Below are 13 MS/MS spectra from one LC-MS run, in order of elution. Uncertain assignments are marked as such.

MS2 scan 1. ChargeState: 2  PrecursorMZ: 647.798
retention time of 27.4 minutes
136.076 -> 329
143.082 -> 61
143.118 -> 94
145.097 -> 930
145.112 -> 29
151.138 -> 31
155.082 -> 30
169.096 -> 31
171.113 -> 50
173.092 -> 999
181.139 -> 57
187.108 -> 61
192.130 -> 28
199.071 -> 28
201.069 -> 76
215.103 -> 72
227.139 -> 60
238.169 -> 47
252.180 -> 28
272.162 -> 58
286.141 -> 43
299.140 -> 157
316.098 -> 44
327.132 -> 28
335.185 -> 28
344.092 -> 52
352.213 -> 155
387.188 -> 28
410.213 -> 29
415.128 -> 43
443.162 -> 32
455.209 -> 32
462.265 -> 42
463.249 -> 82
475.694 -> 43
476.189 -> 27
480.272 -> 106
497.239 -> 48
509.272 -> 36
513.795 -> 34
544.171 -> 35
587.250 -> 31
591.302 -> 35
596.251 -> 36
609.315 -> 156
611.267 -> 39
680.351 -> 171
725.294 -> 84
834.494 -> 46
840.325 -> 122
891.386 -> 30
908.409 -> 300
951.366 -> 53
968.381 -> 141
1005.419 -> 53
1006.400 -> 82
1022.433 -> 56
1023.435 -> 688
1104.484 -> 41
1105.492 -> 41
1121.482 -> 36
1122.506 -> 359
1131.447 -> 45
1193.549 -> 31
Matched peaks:
| m/z | ion |
|---|---|
| 151.138 | y1 +K[+4.0251] |
| 238.169 | y2 +S |
| 352.213 | y3 +N |
| 480.272 | y4 +Q |
| 609.315 | y5 +E |
| 680.351 | y6 +A |
| 908.409 | y7 +C[+125.0477] |
| 1023.435 | y8 +D |
| 1122.506 | y9 +V |
| 1193.549 | y10 +A |
| 173.092 | b2 +TA |
| 272.162 | b3 +V |
| 387.188 | b4 +D |
| 335.185 | y3-NH3 |
| 462.265 | y4-H2O |
| 463.249 | y4-NH3 |
| 591.302 | y5-H2O |
| 891.386 | y7-NH3 |
| 1005.419 | y8-H2O |
| 1006.400 | y8-NH3 |
| 1104.484 | y9-H2O |
| 155.082 | b2-H2O |
| 145.097 | a2 |
| 143.118 | int AV-CO |
| 171.113 | int AV |
| 187.108 | int VD-CO |
| 215.103 | int VD |
| 286.141 | int AVD |
| 316.098 | int DC[+125.0477]-CO |
| 344.092 | int DC[+125.0477] |
| 415.128 | int DC[+125.0477]A |
| 443.162 | int VDC[+125.0477] |
| 544.171 | int DC[+125.0477]AE |
| 1105.492 | y9-H2O isotope |
Sequence: TAVDC[+125.0477]AEQNSK[+4.0251]
P(correct): 0.90
Alternatives: none
Measured neutral mass: 1293.581 Da

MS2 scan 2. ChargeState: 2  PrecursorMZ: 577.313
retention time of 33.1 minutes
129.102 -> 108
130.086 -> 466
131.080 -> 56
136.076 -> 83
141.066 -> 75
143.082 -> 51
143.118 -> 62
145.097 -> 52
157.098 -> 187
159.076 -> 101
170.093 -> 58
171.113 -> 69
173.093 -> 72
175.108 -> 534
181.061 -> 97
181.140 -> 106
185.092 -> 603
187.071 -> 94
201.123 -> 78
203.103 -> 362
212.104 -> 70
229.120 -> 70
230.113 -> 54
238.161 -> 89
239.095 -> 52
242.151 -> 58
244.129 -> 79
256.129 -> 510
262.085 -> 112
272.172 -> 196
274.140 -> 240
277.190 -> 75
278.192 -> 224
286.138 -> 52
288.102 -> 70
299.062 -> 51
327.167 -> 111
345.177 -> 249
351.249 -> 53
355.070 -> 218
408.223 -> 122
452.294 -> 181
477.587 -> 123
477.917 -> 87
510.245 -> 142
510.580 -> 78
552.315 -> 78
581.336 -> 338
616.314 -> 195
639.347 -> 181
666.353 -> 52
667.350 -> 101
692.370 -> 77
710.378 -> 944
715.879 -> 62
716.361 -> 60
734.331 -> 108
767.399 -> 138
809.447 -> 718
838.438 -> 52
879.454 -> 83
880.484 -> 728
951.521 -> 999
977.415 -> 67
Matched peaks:
| m/z | ion |
|---|---|
| 181.140 | y1 +R[Label:13C(6)] |
| 238.161 | y2 +G |
| 351.249 | y3 +I |
| 452.294 | y4 +T |
| 581.336 | y5 +E |
| 710.378 | y6 +E |
| 809.447 | y7 +V |
| 880.484 | y8 +A |
| 951.521 | y9 +A |
| 203.103 | b2 +TT |
| 274.140 | b3 +A |
| 345.177 | b4 +A |
| 692.370 | y6-H2O |
| 185.092 | b2-H2O |
| 256.129 | b3-H2O |
| 327.167 | b4-H2O |
| 175.108 | a2 |
| 143.082 | int AA |
| 143.118 | int AV-CO |
| 145.097 | int TA-CO |
| 171.113 | int AV |
| 173.093 | int TA |
| 201.123 | int VE-CO |
| 229.120 | int VE |
| 242.151 | int AAV |
| 244.129 | int TAA |
Sequence: TTAAVEETIGR[Label:13C(6)]
P(correct): 0.99
Alternatives: none
Modifications: a heavy SILAC label on R11; Elemental formula: C41[13C]6H82N14O19; Bond coverage: 9 of 10; Measured neutral mass: 1152.611 Da

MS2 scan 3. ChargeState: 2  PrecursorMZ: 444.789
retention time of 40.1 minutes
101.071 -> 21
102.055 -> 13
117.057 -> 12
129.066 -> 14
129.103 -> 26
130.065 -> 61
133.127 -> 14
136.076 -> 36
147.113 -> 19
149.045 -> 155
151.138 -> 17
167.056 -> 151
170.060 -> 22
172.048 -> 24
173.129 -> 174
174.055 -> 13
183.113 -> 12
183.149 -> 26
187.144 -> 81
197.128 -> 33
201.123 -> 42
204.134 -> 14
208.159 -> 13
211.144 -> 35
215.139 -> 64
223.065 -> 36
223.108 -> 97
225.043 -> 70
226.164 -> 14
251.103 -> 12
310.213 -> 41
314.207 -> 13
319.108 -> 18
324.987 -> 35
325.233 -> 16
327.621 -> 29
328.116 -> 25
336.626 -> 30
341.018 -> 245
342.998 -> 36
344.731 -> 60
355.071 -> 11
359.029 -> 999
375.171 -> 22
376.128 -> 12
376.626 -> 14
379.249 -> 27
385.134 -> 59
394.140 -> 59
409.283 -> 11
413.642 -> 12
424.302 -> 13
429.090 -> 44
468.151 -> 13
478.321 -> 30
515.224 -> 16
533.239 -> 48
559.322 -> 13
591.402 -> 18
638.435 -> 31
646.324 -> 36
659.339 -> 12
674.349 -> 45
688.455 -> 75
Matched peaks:
| m/z | ion |
|---|---|
| 151.138 | y1 +K[Label:2H(4)] |
| 379.249 | y3 +VE |
| 478.321 | y4 +V |
| 591.402 | y5 +L |
| 688.455 | y6 +P |
| 344.731 | y6++ |
| 201.123 | b2 +TV |
| 133.127 | y1-H2O |
| 183.113 | b2-H2O |
| 173.129 | a2 |
| 102.055 | Imm-E |
Sequence: TVPLVVEK[Label:2H(4)]
P(correct): 0.75
Alternatives: none
Measured neutral mass: 887.563 Da

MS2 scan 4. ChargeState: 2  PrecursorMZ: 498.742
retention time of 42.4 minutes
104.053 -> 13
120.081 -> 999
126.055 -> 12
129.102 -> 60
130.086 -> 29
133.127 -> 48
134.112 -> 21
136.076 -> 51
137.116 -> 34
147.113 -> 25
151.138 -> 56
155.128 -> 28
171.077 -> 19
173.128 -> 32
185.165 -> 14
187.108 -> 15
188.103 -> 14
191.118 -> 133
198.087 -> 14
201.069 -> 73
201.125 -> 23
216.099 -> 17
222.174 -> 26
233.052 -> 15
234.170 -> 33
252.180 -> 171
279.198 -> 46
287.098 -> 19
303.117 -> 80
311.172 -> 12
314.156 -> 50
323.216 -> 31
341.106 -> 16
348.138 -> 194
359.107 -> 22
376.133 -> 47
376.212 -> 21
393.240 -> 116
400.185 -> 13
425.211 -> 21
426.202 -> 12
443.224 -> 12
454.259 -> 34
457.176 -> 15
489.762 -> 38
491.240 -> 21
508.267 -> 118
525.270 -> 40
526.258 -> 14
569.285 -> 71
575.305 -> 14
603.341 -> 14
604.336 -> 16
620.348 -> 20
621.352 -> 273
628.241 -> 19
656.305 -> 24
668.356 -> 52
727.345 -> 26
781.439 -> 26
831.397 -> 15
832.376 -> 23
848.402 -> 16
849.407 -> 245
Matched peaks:
| m/z | ion |
|---|---|
| 151.138 | y1 +K[+4.0251] |
| 222.174 | y2 +A |
| 279.198 | y3 +G |
| 393.240 | y4 +N |
| 508.267 | y5 +D |
| 621.352 | y6 +L |
| 849.407 | y7 +C[+125.0477] |
| 425.211 | y7++ |
| 376.133 | b2 +FC[+125.0477] |
| 133.127 | y1-H2O |
| 134.112 | y1-NH3 |
| 376.212 | y4-NH3 |
| 491.240 | y5-NH3 |
| 603.341 | y6-H2O |
| 831.397 | y7-H2O |
| 832.376 | y7-NH3 |
| 348.138 | a2 |
| 287.098 | int DNG |
| 400.185 | int LDNG |
| 457.176 | int C[+125.0477]LD |
| 120.081 | Imm-F |
Sequence: FC[+125.0477]LDNGAK[+4.0251]
P(correct): 0.90
Alternatives: none
Measured neutral mass: 995.469 Da

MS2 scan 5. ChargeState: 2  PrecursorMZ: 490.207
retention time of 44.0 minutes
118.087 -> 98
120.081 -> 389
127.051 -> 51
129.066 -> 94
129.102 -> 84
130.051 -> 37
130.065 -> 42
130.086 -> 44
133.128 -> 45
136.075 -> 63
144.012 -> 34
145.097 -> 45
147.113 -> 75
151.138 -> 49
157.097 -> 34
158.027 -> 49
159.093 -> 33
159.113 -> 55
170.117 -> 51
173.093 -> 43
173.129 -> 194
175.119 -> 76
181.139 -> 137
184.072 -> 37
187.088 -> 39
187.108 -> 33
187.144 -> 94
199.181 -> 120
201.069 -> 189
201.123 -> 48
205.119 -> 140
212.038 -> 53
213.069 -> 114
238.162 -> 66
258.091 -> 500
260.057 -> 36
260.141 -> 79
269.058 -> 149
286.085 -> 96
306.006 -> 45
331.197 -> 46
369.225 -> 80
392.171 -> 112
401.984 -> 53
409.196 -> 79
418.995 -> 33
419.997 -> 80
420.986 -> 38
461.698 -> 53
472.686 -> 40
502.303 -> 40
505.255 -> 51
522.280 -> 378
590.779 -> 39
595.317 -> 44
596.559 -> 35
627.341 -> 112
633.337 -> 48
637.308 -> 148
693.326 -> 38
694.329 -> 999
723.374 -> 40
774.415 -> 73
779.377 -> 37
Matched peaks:
| m/z | ion |
|---|---|
| 181.139 | y1 +R[+6.0201] |
| 409.196 | y2 +C[+125.0477] |
| 522.280 | y3 +L |
| 637.308 | y4 +D |
| 694.329 | y5 +G |
| 461.698 | y6++ +C[+125.0477] |
| 286.085 | b2 +GC[+125.0477] |
| 392.171 | y2-NH3 |
| 505.255 | y3-NH3 |
| 258.091 | a2 |
Sequence: GC[+125.0477]GDLC[+125.0477]R[+6.0201]
P(correct): 0.90
Alternatives: none
Measured neutral mass: 978.399 Da

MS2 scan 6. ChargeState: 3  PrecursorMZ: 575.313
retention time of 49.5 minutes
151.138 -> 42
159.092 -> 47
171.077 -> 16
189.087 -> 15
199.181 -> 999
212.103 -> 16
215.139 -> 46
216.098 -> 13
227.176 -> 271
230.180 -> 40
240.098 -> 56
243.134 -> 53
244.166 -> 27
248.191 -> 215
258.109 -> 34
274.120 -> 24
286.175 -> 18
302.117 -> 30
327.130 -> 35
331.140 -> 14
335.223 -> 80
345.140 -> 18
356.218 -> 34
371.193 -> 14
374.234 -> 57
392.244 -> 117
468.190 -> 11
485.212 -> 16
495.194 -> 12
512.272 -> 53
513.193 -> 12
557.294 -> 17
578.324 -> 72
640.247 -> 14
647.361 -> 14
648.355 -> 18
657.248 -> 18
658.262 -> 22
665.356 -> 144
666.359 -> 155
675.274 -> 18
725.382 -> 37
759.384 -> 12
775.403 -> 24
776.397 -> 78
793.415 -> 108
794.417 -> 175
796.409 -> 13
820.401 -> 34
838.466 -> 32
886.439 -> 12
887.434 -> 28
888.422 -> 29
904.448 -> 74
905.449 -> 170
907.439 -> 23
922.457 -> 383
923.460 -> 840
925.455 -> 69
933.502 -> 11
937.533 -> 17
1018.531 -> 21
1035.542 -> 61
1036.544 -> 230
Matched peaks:
| m/z | ion |
|---|---|
| 286.175 | y2 +TR[Label:13C(6)15N(4)] |
| 512.272 | y4 +PE |
| 725.382 | y6 +NV |
| 838.466 | y7 +L |
| 937.533 | y8 +V |
| 189.087 | b2 +ST |
| 171.077 | b2-H2O |
Sequence: STQAATQVVLNVPETR[Label:13C(6)15N(4)]
P(correct): 0.55
Alternatives: none
Measured neutral mass: 1722.917 Da

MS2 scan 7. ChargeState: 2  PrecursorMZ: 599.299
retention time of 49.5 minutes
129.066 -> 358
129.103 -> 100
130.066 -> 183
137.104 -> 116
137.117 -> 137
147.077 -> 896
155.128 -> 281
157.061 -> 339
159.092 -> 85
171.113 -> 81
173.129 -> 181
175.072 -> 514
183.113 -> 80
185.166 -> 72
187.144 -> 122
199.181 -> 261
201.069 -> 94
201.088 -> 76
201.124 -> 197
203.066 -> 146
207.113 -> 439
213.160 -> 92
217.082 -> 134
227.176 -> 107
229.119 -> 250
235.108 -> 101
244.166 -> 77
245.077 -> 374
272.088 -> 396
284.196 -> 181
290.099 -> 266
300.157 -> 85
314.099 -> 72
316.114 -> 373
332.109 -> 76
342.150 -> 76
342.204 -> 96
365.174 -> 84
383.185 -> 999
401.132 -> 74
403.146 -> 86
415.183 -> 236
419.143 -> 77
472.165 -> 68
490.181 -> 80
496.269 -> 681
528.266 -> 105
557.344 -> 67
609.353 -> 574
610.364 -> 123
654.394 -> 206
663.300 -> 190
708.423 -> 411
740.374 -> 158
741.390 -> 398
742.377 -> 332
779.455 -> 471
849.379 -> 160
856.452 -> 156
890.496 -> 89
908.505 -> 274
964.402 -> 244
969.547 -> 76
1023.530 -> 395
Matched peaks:
| m/z | ion |
|---|---|
| 155.128 | y1 +K[+8.0142] |
| 383.185 | y2 +C[+125.0477] |
| 496.269 | y3 +L |
| 609.353 | y4 +I |
| 708.423 | y5 +V |
| 779.455 | y6 +A |
| 908.505 | y7 +E |
| 1023.530 | y8 +D |
| 175.072 | b2 +SS |
| 290.099 | b3 +D |
| 419.143 | b4 +E |
| 490.181 | b5 +A |
| 137.117 | y1-H2O |
| 365.174 | y2-H2O |
| 890.496 | y7-H2O |
| 157.061 | b2-H2O |
| 272.088 | b3-H2O |
| 401.132 | b4-H2O |
| 472.165 | b5-H2O |
| 147.077 | a2 |
| 171.113 | int AV |
| 185.166 | int VI-CO |
| 199.181 | int IL-CO |
| 201.088 | int EA |
| 203.066 | int SD |
| 213.160 | int VI |
| 217.082 | int DE-CO |
| 227.176 | int IL |
| 245.077 | int DE |
| 284.196 | int AVI |
| 300.157 | int EAV |
| 314.099 | int SDE-H2O |
| 316.114 | int DEA |
| 332.109 | int SDE |
| 342.150 | int LC[+125.0477] |
| 403.146 | int SDEA |
| 415.183 | int DEAV |
Sequence: SSDEAVILC[+125.0477]K[+8.0142]
P(correct): 0.90
Alternatives: none
Measured neutral mass: 1196.583 Da

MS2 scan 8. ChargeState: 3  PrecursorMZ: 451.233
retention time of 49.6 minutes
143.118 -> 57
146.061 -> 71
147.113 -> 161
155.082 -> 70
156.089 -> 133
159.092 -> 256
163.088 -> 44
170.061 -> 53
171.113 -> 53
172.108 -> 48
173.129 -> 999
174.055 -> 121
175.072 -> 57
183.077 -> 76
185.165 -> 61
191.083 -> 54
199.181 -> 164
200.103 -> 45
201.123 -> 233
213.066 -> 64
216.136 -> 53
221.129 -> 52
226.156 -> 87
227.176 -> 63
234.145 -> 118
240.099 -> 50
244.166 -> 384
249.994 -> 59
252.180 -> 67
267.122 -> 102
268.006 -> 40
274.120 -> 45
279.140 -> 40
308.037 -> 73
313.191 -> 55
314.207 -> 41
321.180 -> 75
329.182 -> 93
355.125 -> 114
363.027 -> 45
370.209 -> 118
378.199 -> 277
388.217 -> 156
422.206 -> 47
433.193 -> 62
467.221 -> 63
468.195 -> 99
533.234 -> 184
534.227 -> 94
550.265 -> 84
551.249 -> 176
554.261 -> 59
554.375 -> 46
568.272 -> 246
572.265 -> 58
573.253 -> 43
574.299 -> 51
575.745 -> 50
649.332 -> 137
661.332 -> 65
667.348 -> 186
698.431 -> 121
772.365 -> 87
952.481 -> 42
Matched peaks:
| m/z | ion |
|---|---|
| 147.113 | y1 +K |
| 234.145 | y2 +S |
| 321.180 | y3 +S |
| 378.199 | y4 +G |
| 568.272 | y5 +W[Trp->Kynurenin] |
| 667.348 | y6 +V |
| 952.481 | y9 +DGL |
| 201.123 | b2 +SI |
| 329.182 | b3 +Q |
| 572.265 | b6 +ADG |
| 216.136 | y2-H2O |
| 550.265 | y5-H2O |
| 551.249 | y5-NH3 |
| 649.332 | y6-H2O |
| 554.261 | b6-H2O |
| 173.129 | a2 |
| 143.118 | int GL-CO |
| 171.113 | int GL |
| 172.108 | int QA-CO |
| 175.072 | int SS |
| 200.103 | int QA |
| 159.092 | Imm-W |
Sequence: SIQADGLVW[Trp->Kynurenin]GSSK
P(correct): 0.90
Alternatives: none
Modifications: oxidation to kynurenine on W9; Elemental formula: C58H94N16O21; Bond coverage: 10 of 12; Measured neutral mass: 1350.677 Da

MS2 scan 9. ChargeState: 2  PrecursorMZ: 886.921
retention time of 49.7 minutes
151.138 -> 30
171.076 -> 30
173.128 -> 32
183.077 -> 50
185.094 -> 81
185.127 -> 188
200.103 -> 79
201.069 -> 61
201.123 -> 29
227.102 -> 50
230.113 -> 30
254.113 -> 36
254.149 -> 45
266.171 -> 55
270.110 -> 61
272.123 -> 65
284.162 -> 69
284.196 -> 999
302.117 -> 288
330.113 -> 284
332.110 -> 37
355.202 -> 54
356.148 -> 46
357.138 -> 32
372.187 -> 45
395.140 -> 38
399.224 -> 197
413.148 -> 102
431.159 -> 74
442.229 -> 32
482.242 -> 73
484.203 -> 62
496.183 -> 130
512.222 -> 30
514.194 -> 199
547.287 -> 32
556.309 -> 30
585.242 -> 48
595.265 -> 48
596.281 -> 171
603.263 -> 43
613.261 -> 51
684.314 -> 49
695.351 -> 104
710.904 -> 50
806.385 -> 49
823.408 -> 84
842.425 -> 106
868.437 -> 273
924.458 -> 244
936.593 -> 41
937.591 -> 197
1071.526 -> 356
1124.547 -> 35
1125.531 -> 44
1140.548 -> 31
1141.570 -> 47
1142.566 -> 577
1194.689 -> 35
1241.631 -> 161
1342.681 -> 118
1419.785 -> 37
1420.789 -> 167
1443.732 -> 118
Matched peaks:
| m/z | ion |
|---|---|
| 151.138 | y1 +K[+4.0251] |
| 482.242 | y4 +SED |
| 596.281 | y5 +N |
| 695.351 | y6 +V |
| 823.408 | y7 +Q |
| 924.458 | y8 +T |
| 1071.526 | y9 +F |
| 1142.566 | y10 +A |
| 1241.631 | y11 +V |
| 1342.681 | y12 +T |
| 1443.732 | y13 +T |
| 330.113 | b2 +TC[+125.0477] |
| 431.159 | b3 +T |
| 806.385 | y7-NH3 |
| 1124.547 | y10-H2O |
| 1125.531 | y10-NH3 |
| 413.148 | b3-H2O |
| 514.194 | b4-H2O |
| 613.261 | b5-H2O |
| 302.117 | a2 |
| 173.128 | int TV-CO |
| 201.123 | int TV |
| 230.113 | int TQ |
| 332.110 | int SED |
Sequence: TC[+125.0477]TTVAFTQVNSEDK[+4.0251]
P(correct): 0.90
Alternatives: none
Measured neutral mass: 1771.827 Da

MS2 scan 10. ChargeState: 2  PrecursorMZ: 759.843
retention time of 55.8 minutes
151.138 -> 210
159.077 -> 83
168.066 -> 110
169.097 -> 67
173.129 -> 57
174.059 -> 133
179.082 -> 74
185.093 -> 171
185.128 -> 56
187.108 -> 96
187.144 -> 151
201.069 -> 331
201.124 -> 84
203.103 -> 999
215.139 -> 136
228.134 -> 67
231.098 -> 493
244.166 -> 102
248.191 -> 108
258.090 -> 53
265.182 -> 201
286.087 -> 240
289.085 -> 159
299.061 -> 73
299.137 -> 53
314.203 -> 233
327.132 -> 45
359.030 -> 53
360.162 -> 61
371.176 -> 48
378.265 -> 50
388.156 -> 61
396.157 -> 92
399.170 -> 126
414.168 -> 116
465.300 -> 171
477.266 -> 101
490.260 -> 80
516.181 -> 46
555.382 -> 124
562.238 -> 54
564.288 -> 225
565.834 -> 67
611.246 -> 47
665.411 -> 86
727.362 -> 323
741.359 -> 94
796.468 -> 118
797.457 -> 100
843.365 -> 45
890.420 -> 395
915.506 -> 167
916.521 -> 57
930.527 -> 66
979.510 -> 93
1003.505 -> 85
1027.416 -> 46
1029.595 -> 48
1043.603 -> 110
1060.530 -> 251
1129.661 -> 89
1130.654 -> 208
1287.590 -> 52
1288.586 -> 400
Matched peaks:
| m/z | ion |
|---|---|
| 151.138 | y1 +K[+4.0251] |
| 314.203 | y2 +Y |
| 477.266 | y3 +Y |
| 564.288 | y4 +S |
| 727.362 | y5 +Y |
| 890.420 | y6 +Y |
| 1003.505 | y7 +L |
| 1060.530 | y8 +G |
| 1288.586 | y9 +C[+125.0477] |
| 231.098 | b2 +TE |
| 516.181 | b4 +C[+125.0477]G |
| 611.246 | b5-H2O |
| 203.103 | a2 |
| 258.090 | int C[+125.0477]G-CO |
| 286.087 | int C[+125.0477]G |
| 299.137 | int YY-CO |
| 327.132 | int YY |
| 396.157 | int YYS-H2O |
| 399.170 | int C[+125.0477]GL |
| 414.168 | int YYS |
| 562.238 | int C[+125.0477]GLY |
Sequence: TEC[+125.0477]GLYYSYYK[+4.0251]
P(correct): 0.90
Alternatives: none
Measured neutral mass: 1517.671 Da

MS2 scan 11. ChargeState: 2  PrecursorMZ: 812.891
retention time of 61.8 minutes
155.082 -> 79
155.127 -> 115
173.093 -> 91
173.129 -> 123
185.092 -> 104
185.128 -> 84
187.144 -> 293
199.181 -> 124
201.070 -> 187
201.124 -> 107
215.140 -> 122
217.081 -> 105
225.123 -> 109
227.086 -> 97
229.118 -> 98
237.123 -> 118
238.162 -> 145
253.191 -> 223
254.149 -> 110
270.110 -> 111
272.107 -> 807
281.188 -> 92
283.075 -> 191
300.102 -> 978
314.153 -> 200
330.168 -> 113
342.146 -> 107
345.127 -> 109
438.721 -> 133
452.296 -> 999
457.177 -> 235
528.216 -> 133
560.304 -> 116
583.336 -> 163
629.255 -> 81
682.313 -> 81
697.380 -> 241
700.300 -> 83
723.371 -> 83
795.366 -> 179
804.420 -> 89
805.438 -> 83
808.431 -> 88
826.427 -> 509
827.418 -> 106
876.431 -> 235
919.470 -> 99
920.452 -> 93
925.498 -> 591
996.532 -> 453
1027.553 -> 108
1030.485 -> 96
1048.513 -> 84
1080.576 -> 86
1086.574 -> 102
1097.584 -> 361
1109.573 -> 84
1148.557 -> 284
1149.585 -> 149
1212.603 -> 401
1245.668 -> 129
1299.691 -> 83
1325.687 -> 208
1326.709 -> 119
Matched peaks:
| m/z | ion |
|---|---|
| 155.127 | y1 +K[+8.0142] |
| 452.296 | y4 +PSL |
| 583.336 | y5 +M |
| 697.380 | y6 +N |
| 826.427 | y7 +E |
| 925.498 | y8 +V |
| 996.532 | y9 +A |
| 1097.584 | y10 +T |
| 1212.603 | y11 +D |
| 1325.687 | y12 +L |
| 300.102 | b2 +AC[+125.0477] |
| 528.216 | b4 +LD |
| 629.255 | b5 +T |
| 700.300 | b6 +A |
| 272.107 | a2 |
| 155.082 | int TA-H2O |
| 173.093 | int TA |
| 173.129 | int SL-CO |
| 185.092 | int PS |
| 201.124 | int SL |
| 217.081 | int DT |
| 229.118 | int LD |
| 314.153 | int C[+125.0477]L-CO |
| 330.168 | int LDT |
| 342.146 | int C[+125.0477]L |
| 457.177 | int C[+125.0477]LD |
Sequence: AC[+125.0477]LDTAVENMPSLK[+8.0142]
P(correct): 0.90
Alternatives: none
Measured neutral mass: 1623.767 Da

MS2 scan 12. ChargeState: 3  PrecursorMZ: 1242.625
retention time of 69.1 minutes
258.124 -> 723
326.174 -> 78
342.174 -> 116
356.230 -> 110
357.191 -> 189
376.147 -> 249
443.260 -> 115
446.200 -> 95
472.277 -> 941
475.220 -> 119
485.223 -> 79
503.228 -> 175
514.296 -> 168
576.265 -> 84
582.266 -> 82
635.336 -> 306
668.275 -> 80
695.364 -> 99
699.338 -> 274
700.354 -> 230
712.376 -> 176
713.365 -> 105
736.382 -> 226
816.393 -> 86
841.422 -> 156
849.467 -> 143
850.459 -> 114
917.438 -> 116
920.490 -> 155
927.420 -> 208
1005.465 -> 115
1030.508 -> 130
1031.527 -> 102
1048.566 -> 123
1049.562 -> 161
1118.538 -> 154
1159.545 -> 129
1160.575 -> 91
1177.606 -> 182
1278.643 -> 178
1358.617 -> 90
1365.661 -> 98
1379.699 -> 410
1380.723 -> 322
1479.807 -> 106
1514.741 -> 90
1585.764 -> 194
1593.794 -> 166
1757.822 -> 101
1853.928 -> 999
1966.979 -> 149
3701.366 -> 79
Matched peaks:
| m/z | ion |
|---|---|
| 472.277 | y4 |
| 635.336 | y5 +Y |
| 736.382 | y6 +T |
| 849.467 | y7 +L |
| 1048.566 | y9 +QA |
| 1177.606 | y10 +E |
| 1278.643 | y11 +T |
| 1379.699 | y12 +T |
| 1593.794 | y14 +DV |
| 1853.928 | y16 +PY |
| 1966.979 | y17 +L |
| 258.124 | b2 +AW |
| 357.191 | b3 +V |
| 712.376 | b6 +NQL |
| 841.422 | b7 +E |
| 1757.822 | b15 |
| 1031.527 | y9-NH3 |
| 1160.575 | y10-NH3 |
| 582.266 | b5-NH3 |
| 342.174 | int VNQ |
| 356.230 | int K[GG]L |
| 376.147 | int PYD |
| 443.260 | int SK[GG]L |
| 475.220 | int PYDV |
| 514.296 | int ASK[GG]L |
| 576.265 | int PYDVT |
| 1049.562 | y9 isotope |
Sequence: AWVNQLETQTGEASK[GG]LPYDVTTEQALTYPEVK with an M+2 precursor
P(correct): 0.85
Alternatives: none
Modifications: a diglycine remnant of ubiquitin on K15; Elemental formula: C165H255N41O57; Bond coverage: 15 of 31; Measured neutral mass: 3724.853 Da (M+2 peak)

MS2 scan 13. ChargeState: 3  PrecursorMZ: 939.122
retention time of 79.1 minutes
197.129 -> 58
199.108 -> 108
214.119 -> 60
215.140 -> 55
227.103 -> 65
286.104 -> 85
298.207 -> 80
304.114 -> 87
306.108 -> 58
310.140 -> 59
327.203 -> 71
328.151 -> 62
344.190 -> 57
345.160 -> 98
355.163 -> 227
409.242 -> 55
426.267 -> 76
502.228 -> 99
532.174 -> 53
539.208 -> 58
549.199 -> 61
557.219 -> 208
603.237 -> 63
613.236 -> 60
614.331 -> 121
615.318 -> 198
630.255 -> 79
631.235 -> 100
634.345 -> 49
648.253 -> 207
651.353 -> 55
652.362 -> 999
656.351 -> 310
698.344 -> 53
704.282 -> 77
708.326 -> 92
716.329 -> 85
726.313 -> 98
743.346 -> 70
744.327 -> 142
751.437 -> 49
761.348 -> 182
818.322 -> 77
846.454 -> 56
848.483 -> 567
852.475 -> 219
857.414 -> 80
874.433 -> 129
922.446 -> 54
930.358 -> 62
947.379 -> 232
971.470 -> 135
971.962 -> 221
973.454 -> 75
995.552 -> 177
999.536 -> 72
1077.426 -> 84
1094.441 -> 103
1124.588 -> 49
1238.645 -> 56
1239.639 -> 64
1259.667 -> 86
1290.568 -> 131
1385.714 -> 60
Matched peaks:
| m/z | ion |
|---|---|
| 298.207 | y2 +FK[Label:2H(4)] |
| 426.267 | y3 +Q |
| 652.362 | y5 +PE |
| 751.437 | y6 +V |
| 848.483 | y7 +P |
| 995.552 | y8 +F |
| 1124.588 | y9 +E |
| 1238.645 | y10 +N |
| 1385.714 | y11 +F |
| 304.114 | b3 +SSE |
| 549.199 | b5 +MN |
| 761.348 | b7 +VL |
| 874.433 | b8 +I |
| 971.470 | b9 +P |
| 409.242 | y3-NH3 |
| 634.345 | y5-H2O |
| 286.104 | b3-H2O |
| 532.174 | b5-NH3 |
| 630.255 | b6-H2O |
| 631.235 | b6-NH3 |
| 743.346 | b7-H2O |
| 744.327 | b7-NH3 |
| 857.414 | b8-NH3 |
| 197.129 | int PV |
| 199.108 | int PT |
| 214.119 | int NV |
| 227.103 | int PE |
| 310.140 | int PTE-H2O |
| 327.203 | int NVL |
| 328.151 | int PTE |
| 345.160 | int MNV |
| 355.163 | int PEQ |
| 502.228 | int PEQF |
| 557.219 | int PTEGGD |
| 1239.639 | y10 isotope |
Sequence: SSEMNVLIPTEGGDFNEFPVPEQFK[Label:2H(4)]
P(correct): 0.99
Alternatives: none
Modifications: a SILAC label on K25; Elemental formula: C126H183[2H]4N29O42S; Bond coverage: 14 of 24; Measured neutral mass: 2814.344 Da

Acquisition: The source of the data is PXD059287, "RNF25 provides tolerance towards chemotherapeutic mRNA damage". The material is from Homo sapiens. Digested with trypsin. Data were collected with HCD fragmentation on Q Exactive Plus.